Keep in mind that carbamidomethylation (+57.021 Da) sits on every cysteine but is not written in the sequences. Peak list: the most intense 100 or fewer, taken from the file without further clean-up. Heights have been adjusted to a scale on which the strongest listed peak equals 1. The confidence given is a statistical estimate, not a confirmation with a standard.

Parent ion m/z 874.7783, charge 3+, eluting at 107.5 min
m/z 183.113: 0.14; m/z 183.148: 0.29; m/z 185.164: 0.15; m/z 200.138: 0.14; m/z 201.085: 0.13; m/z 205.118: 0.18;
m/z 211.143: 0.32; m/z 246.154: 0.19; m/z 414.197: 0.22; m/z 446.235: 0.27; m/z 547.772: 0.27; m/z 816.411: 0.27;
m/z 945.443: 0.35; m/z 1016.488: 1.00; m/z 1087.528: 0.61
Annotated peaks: int(AE) 201.085; y2 246.154; b5 414.197; y4 446.235; y8 816.411; y9 945.443; y10 1016.488; y11 1087.528
Leading candidate: AAAAEVEAAPAAAAVAEAAAEAEAVAEAR
ID confidence: 0.60
Other possibilities: none
Precursor neutral mass: 2621.313 Da

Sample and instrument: Origin (species): Phaeocystis antarctica. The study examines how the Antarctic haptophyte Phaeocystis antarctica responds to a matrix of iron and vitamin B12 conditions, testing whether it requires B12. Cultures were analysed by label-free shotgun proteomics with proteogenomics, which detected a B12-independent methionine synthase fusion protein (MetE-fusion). Peptides were produced with trypsin as the protease. Acquired on Q Exactive.